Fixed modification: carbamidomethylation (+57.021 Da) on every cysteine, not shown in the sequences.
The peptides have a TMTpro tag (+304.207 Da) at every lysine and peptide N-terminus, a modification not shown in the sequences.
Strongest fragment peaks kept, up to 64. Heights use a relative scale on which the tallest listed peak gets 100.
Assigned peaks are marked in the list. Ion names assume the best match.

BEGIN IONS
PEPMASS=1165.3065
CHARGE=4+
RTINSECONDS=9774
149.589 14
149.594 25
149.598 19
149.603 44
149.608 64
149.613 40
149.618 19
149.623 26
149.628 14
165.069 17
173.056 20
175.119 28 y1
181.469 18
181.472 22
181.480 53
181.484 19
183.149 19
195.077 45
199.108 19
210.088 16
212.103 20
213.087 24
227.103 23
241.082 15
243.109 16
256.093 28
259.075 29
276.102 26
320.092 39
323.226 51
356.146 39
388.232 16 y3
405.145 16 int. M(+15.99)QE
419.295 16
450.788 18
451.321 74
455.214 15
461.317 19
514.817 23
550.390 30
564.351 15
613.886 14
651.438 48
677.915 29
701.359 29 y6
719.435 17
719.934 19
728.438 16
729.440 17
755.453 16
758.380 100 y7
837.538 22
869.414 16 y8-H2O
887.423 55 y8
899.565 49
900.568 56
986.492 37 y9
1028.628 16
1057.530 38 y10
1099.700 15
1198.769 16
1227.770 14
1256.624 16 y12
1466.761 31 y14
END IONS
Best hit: EM(+15.99)QENDASM(+15.99)RDVVFNYLHATAFQGTPLAQAVEGPSENVR 60%
Precursor neutral mass: 4657.197 Da

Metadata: Organisms in this study: Homo sapiens and Mus musculus. Conditions of this sample: run type: fraction series; material: hippocampus; tmt channels: wild type and Crbn knockout mice (4 each); fraction: 14. The digesting enzyme was trypsin. Fragment spectra were generated by HCD and measured on Orbitrap Eclipse.